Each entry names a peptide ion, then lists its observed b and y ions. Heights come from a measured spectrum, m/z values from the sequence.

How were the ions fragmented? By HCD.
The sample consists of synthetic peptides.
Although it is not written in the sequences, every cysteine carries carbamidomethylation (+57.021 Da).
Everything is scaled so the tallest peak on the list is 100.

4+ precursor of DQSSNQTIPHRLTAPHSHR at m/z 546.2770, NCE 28
175.119	7	y1
244.093	36	b2
317.164	6	y5(2+)
331.125	6	b3
399.210	4	y3
436.906	34	y11(3+)
474.601	6	y12(3+)
508.283	7	y13(3+)
536.269	3	y4
550.969	6	y14(3+)
588.984	14	y15(3+)
606.329	5	y10(2+)
617.994	28	y16(3+)
633.322	7	y5
647.005	79	y17(3+)
654.855	100	y11(2+)
689.347	2	b12(2+)
704.359	3	y6
711.397	13	y12(2+)
761.921	21	y13(2+)
825.950	8	y14(2+)
882.972	4	y15(2+)

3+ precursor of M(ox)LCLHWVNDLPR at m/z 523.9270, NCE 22
261.127	16	b2
272.172	11	y2
307.666	4	y5(2+)
336.154	4	b5(2+)
385.256	15	y3
421.157	7	b3
429.193	14	b6(2+)
450.240	7	y7(2+)
478.728	11	b7(2+)
500.283	12	y4
518.770	13	y8(2+)
534.241	1	b4
535.749	6	b8(2+)
575.312	22	y9(2+)
593.263	10	b9(2+)
614.326	47	y5
655.327	100	y10(2+)
671.300	7	b5
711.869	23	y11(2+)
713.394	11	y6
857.380	3	b6
899.473	4	y7
956.448	1	b7

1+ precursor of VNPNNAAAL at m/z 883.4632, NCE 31
214.119	36	b2
539.257	73	b5
610.294	36	b6
670.352	100	y7
681.331	14	b7
752.369	16	b8

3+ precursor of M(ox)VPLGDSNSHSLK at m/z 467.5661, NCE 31
147.113	23	y1
247.111	34	b2
260.197	7	y2
347.229	12	y3
386.701	6	y7(2+)
444.215	5	y8(2+)
472.725	17	y9(2+)
484.288	12	y4
529.267	22	y10(2+)
571.320	10	y5
577.794	100	y11(2+)
685.363	5	y6
772.395	17	y7
887.422	7	y8
944.443	88	y9
1057.527	32	y10

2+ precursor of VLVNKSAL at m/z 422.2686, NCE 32
132.102	18	y1
203.139	3	y2
213.160	90	b2
290.171	2	y3
312.228	2	b3
316.192	3	y6(2+)
372.734	2	y7(2+)
418.266	53	y4
426.271	2	b4
532.309	68	y5
554.366	1	b5
631.377	100	y6
641.398	5	b6
712.435	3	b7
744.461	25	y7

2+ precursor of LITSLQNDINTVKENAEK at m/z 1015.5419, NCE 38
147.113	24	y1
227.175	100	b2
276.155	25	y2
328.223	22	b3
347.193	15	y3
415.255	21	b4
461.235	39	y4
590.278	40	y5
718.373	91	y6
817.441	20	y7
918.489	18	y8
1032.532	48	y9
1145.616	14	y10
1260.643	21	y11
1374.686	25	y12

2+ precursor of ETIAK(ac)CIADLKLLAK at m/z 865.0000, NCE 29
147.113	23	y1
218.150	47	y2
231.098	30	b2
331.234	25	y3
344.182	29	b3
415.219	18	b4
444.318	21	y4
572.413	18	y5
585.324	16	b5
657.894	28	y11(2+)
685.497	23	y6
693.413	39	y12(2+)
745.355	3	b6
749.955	24	y13(2+)
800.524	22	y7
858.439	4	b7
871.561	61	y8
984.645	43	y9
1044.503	5	b9
1144.676	100	y10
1157.587	4	b10
1314.781	47	y11
1385.818	33	y12
1398.766	5	b12
1511.850	6	b13

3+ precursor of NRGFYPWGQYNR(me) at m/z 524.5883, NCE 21
297.653	3	y4(2+)
303.178	5	y2
319.656	5	b5(2+)
326.164	13	y5(2+)
368.182	62	b6(2+)
461.222	24	b7(2+)
466.241	25	y3
467.730	64	y7(2+)
475.241	12	b4
489.733	17	b8(2+)
549.262	4	y8(2+)
553.762	7	b9(2+)
594.299	16	y4
635.294	4	b10(2+)
638.305	92	b5
651.321	100	y5
837.400	19	y6
921.437	13	b7
934.453	8	y7
978.458	4	b8
1106.517	1	b9

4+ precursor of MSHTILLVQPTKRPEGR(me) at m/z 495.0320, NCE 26
189.135	2	y1
246.156	2	y2
318.854	8	y8(3+)
342.181	2	b6(2+)
356.139	2	b3
394.563	4	y10(3+)
398.723	3	b7(2+)
429.251	2	y7(2+)
432.258	2	y11(3+)
448.257	3	b8(2+)
457.186	2	b4
469.953	2	y12(3+)
472.251	2	y4
477.778	100	y8(2+)
541.330	2	y14(3+)
541.807	34	y9(2+)
570.270	5	b5
587.016	3	y15(3+)
591.341	21	y10(2+)
616.027	4	y16(3+)
628.353	2	y5
647.883	9	y11(2+)
683.354	13	b6
704.425	4	y12(2+)
796.439	18	b7
895.507	5	b8